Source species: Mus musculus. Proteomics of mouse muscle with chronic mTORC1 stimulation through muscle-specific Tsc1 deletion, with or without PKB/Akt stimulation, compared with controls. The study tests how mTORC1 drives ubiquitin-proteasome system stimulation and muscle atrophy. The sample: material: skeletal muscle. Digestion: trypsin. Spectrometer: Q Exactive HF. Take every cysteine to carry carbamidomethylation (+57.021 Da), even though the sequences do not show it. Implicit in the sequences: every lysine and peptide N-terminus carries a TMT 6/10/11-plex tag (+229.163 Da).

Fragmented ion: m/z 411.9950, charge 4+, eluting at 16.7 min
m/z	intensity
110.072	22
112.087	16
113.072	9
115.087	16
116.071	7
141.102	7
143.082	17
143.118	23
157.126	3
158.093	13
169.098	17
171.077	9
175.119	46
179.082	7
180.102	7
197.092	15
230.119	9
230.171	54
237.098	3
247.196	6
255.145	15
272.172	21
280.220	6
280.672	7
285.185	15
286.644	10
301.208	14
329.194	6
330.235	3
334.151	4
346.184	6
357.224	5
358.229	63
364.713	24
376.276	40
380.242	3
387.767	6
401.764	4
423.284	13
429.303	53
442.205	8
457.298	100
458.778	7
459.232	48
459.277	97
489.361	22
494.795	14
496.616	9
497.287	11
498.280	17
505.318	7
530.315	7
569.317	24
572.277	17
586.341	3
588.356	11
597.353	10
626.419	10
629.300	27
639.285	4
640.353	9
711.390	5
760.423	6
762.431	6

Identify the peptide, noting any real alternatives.
KAGSDAAASRPR
Confidence in the match: near certain

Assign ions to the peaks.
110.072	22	none
112.087	16	imm R-NH3
113.072	9	none
115.087	16	none
116.071	7	none
141.102	7	none
143.082	17	none
143.118	23	none
157.126	3	none
158.093	13	y1-NH3
169.098	17	none
171.077	9	none
175.119	46	y1
179.082	7	none
180.102	7	none
197.092	15	none
230.119	9	none
230.171	54	intact tag
237.098	3	none
247.196	6	none
255.145	15	y2-NH3
272.172	21	y2
280.220	6	none
280.672	7	none
285.185	15	none
286.644	10	none
301.208	14	none
329.194	6	y6²⁺
330.235	3	none
334.151	4	none
346.184	6	none
357.224	5	none
358.229	63	none
364.713	24	y7²⁺
376.276	40	none
380.242	3	none
387.767	6	none
401.764	4	b4²⁺
423.284	13	none
429.303	53	none
442.205	8	none
457.298	100	none
458.778	7	none
459.232	48	none
459.277	97	b5²⁺
489.361	22	none
494.795	14	b6²⁺
496.616	9	none
497.287	11	none
498.280	17	y4-NH3
505.318	7	none
530.315	7	b7²⁺
569.317	24	y5-NH3
572.277	17	none
586.341	3	y5
588.356	11	none
597.353	10	none
626.419	10	none
629.300	27	none
639.285	4	none
640.353	9	y6-NH3
711.390	5	y7-NH3
760.423	6	none
762.431	6	none

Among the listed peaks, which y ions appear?
y1, y2, y5, y6 and y7.